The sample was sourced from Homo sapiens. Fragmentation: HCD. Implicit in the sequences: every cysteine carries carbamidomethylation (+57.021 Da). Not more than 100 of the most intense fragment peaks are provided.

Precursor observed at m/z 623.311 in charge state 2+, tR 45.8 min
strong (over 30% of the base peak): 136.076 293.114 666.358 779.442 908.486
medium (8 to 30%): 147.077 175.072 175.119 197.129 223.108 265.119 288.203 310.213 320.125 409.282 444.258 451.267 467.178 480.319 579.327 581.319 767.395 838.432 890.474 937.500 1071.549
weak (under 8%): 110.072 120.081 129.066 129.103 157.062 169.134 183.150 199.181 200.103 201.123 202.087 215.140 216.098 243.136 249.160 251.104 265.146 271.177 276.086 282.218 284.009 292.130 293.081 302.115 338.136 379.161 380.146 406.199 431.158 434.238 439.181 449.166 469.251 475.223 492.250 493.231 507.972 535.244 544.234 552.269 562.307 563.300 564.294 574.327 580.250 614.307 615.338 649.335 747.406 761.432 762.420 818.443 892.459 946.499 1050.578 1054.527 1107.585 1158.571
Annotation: 175.119 = y1 +R, 288.203 = y2 +I, 451.267 = y3 +Y, 579.327 = y4 +Q, 666.358 = y5 +S, 779.442 = y6 +L, 908.486 = y7 +E, 1071.549 = y8 +Y, 1158.571 = y9 +S, 175.072 = b2 +SS, 338.136 = b3 +Y, 467.178 = b4 +E, 271.177 = y2-NH3, 434.238 = y3-NH3, 649.335 = y5-NH3, 761.432 = y6-H2O, 762.420 = y6-NH3, 890.474 = y7-H2O, 1054.527 = y8-NH3, 157.062 = b2-H2O, 320.125 = b3-H2O, 449.166 = b4-H2O, 147.077 = a2, 439.181 = a4, 614.307 = parent-H2O^2, 201.123 = internal-LS, 215.140 = internal-EL-CO, 216.098 = internal-SQ, 223.108 = internal-SY-CO, 243.136 = internal-EL, 251.104 = internal-SY, 265.119 = internal-YE-CO, 292.130 = internal-QY, 293.114 = internal-YE, 379.161 = internal-SQY, 380.146 = internal-SYE, 406.199 = internal-YEL, 492.250 = internal-LSQY, 493.231 = internal-SYEL, 136.076 = immonium Y
Interpretation: SSYELSQYIR, 0.99
Calculated monoisotopic mass: 1244.6037 Da
Cleavages seen: 9 of 9
From protein: Protein transport protein Sec16B (SEC16B, Q96JE7)
Residues: 234-243
Residues whose order the peaks leave open: none